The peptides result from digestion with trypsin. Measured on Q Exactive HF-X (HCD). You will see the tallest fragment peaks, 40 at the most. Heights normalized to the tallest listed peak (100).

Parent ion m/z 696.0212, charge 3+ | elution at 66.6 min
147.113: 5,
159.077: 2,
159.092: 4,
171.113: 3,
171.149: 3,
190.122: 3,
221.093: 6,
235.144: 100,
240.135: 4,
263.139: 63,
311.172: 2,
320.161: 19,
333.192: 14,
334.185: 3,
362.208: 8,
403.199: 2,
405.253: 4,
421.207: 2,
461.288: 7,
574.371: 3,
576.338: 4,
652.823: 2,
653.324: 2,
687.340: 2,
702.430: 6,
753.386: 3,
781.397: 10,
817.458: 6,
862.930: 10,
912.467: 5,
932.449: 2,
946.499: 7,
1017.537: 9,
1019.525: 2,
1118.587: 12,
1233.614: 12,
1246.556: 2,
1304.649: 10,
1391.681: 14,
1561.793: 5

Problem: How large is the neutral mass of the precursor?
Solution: The calculation (m/z − 1.00728) × 3 returns 2085.042 Da.

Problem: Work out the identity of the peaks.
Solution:
y1 147.113
y2 333.192
y3 461.288
y4 574.371
y5 702.430
y6 817.458
y7 946.499
y8 1017.537
y9 1118.587
y10 1233.614
y11 1304.649
y11++ 652.823
y12 1391.681
y14 1561.793
y14++ 781.397
y15++ 862.930
y16++ 912.467
b2 263.139
b3 362.208
y12-H2O++ 687.340
a2 235.144
int SA 159.077
int GL 171.113
int YG 221.093
int VYG 320.161
int YGLS 421.207
Imm-W 159.092
y11++ isotope 653.324

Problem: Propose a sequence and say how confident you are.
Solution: YVVYGLSADTAEDQLKWK [very high]

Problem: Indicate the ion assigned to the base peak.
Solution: m/z 235.144 corresponds to a2, i.e. the first 2 residues (YV), charge 1+, minus CO.

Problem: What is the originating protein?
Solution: Peroxiredoxin (PF3D7_1027300, Q8IJD0), residues 75 to 92.

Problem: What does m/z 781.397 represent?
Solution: The peak at m/z 781.397 is y14++: the last 14 residues (GLSADTAEDQLKWK), charge 2+.